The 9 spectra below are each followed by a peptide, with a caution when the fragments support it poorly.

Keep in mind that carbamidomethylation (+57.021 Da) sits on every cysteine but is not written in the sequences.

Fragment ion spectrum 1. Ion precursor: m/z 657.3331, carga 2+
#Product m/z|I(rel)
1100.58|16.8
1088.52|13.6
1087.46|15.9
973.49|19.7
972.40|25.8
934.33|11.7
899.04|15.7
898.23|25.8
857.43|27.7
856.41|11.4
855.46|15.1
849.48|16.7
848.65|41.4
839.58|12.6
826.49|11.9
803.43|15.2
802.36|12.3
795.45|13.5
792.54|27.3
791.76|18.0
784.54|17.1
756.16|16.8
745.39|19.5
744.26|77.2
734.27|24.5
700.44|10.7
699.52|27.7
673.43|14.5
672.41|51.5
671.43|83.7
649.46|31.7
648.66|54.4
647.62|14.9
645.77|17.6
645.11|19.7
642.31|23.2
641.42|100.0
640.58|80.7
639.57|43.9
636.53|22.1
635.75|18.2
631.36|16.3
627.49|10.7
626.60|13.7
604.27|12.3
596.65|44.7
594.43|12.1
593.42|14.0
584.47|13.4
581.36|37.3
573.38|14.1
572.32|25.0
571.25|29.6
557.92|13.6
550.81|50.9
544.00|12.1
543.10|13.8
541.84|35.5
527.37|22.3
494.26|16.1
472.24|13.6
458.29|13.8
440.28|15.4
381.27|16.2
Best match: no confident match

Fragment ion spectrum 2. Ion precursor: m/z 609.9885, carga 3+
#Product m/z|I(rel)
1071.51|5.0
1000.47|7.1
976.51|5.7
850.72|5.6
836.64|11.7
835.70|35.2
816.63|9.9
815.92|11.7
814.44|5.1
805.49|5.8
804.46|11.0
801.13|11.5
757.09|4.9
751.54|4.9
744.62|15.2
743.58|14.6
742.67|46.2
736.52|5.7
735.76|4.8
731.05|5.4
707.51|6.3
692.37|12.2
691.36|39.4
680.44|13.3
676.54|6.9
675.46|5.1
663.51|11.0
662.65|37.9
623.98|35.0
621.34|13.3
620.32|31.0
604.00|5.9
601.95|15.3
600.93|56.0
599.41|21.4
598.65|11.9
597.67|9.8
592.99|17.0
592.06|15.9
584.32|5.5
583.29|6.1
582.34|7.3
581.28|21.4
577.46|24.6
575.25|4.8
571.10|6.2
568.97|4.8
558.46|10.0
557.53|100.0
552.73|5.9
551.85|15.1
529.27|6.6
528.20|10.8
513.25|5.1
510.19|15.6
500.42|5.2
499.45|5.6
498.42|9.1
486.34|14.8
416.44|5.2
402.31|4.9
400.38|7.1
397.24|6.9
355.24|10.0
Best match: SAWCGIRPLVSDPNKK
Assignment confidence: likely
What each peak is:
y4: 486.34
y14^3: 557.53
b10^2: 571.10
y10^2: 577.46
y15^3: 581.28
y12^2: 662.65
b6: 675.46
y13^2: 742.67
b7-NH3: 814.44
y14^2: 835.70

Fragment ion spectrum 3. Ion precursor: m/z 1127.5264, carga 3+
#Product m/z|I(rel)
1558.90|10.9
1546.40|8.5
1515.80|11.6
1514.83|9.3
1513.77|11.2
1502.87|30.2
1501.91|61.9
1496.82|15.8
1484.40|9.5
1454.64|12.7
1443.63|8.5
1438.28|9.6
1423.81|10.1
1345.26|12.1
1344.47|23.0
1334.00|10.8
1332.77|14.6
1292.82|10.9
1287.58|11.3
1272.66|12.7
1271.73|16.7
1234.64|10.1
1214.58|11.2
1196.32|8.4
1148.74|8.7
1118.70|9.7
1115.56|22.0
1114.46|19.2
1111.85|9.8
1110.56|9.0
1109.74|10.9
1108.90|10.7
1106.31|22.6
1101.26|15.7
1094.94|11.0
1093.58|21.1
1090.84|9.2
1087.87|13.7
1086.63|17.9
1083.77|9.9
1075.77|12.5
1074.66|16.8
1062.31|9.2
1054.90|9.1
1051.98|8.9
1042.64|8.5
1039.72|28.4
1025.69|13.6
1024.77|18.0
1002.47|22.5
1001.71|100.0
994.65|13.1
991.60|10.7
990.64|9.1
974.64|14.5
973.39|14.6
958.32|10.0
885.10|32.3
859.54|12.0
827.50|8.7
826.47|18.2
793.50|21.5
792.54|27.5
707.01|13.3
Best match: unknown

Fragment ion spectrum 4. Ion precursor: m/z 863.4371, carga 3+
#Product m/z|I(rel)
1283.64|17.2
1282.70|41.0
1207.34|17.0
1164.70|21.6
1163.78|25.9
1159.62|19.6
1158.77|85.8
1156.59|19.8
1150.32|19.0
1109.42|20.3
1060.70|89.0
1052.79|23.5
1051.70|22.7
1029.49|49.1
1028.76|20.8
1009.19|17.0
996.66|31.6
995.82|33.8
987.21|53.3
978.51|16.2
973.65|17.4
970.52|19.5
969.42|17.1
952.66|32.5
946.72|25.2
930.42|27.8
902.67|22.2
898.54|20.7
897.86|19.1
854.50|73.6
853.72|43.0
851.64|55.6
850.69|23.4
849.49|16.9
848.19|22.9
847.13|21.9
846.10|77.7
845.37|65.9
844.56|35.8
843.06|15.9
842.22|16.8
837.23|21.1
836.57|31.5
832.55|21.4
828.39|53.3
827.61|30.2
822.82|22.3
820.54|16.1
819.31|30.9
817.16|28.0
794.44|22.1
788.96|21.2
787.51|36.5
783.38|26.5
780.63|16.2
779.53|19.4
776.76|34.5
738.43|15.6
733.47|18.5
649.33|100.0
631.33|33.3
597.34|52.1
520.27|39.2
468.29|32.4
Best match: none found

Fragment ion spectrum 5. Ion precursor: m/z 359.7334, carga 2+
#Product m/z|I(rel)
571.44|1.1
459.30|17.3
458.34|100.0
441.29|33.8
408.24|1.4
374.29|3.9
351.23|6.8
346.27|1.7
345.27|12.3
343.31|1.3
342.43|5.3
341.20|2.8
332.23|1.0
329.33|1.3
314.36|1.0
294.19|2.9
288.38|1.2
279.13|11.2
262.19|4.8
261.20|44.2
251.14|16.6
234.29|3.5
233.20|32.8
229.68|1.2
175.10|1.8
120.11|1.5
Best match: unidentified

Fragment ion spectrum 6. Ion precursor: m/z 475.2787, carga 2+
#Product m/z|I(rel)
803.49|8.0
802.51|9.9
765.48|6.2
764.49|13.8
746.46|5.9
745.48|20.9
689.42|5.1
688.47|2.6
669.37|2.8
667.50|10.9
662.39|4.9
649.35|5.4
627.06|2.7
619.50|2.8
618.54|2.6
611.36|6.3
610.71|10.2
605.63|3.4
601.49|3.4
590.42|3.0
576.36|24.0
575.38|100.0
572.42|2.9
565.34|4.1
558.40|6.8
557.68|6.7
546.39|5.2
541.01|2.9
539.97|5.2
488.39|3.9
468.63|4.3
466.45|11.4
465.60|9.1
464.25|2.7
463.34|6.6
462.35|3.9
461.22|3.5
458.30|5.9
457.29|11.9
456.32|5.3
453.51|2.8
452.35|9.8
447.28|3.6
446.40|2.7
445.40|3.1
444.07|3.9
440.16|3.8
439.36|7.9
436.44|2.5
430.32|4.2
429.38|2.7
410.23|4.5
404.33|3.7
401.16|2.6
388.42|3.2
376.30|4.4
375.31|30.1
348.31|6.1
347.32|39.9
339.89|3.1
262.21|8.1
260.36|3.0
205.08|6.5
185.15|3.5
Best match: FGGIPFAIK
Assignment confidence: near certain
What each peak is:
b2: 205.08
y2: 260.36
b3: 262.21
b4: 375.31
b4 M+1: 376.30
precursor-H2O^2: 466.45
y5: 575.38
y5 M+1: 576.36
a7: 662.39
y6: 688.47
y7: 745.48
y7 M+1: 746.46
y8: 802.51
b8: 803.49

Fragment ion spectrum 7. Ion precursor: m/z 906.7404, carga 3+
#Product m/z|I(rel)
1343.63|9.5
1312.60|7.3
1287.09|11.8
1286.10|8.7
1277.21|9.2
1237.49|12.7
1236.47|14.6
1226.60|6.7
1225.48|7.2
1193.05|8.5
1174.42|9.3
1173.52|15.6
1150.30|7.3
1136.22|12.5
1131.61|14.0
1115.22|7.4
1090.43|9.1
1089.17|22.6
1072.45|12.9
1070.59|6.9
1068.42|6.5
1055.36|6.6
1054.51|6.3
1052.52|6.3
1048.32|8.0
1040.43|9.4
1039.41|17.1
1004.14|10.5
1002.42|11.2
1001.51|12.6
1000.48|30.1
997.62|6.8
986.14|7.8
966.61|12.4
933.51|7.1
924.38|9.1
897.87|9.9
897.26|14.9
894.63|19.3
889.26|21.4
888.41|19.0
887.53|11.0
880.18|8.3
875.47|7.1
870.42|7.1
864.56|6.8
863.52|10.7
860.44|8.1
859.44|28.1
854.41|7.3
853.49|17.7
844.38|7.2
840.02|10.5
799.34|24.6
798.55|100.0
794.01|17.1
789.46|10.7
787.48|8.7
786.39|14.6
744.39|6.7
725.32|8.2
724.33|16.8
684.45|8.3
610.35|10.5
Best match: no peptide assigned

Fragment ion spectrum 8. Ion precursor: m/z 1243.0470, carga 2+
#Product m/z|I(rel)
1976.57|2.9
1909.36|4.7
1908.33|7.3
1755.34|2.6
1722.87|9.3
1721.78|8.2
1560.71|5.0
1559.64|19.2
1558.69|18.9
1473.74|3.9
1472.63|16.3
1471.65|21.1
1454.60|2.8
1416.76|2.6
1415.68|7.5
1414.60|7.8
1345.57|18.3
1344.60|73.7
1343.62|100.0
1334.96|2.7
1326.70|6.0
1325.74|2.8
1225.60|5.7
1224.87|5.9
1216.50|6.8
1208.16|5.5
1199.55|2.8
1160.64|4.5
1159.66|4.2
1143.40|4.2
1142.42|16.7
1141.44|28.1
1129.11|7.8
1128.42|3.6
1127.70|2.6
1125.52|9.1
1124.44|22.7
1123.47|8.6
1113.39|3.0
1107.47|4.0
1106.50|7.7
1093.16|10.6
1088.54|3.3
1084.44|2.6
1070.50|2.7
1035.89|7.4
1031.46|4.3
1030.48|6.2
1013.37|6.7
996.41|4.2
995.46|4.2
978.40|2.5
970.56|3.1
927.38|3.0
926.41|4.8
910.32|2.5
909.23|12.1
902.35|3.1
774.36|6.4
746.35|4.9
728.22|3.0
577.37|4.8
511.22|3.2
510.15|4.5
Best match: no confident match

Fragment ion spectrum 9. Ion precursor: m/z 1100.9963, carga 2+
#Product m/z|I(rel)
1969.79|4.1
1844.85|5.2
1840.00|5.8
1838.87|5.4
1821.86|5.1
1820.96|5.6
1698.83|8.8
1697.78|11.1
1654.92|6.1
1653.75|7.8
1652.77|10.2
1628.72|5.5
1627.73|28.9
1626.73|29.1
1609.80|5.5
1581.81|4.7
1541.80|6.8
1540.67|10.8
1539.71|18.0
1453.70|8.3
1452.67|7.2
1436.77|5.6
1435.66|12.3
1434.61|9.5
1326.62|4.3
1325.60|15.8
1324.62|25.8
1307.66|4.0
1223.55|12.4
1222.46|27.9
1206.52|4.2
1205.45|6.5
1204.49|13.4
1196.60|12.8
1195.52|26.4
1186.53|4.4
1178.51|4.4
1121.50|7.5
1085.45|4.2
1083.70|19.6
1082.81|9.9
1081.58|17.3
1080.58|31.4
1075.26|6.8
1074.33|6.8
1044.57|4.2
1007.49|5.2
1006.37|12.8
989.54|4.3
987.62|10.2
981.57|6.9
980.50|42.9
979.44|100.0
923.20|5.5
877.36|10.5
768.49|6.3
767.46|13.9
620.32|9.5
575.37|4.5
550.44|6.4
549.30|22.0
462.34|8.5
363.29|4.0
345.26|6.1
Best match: unknown

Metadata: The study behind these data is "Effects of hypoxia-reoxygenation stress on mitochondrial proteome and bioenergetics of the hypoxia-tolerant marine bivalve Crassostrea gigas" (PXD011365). Derived from Magallana gigas. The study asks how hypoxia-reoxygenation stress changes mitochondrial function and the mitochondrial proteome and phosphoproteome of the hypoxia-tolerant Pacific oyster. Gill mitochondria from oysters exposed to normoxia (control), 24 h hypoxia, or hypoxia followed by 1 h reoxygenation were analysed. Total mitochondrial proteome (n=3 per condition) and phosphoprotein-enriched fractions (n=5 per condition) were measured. Protein cleavage by trypsin. Fragments were measured at unit resolution, so match them within 0.5 m/z.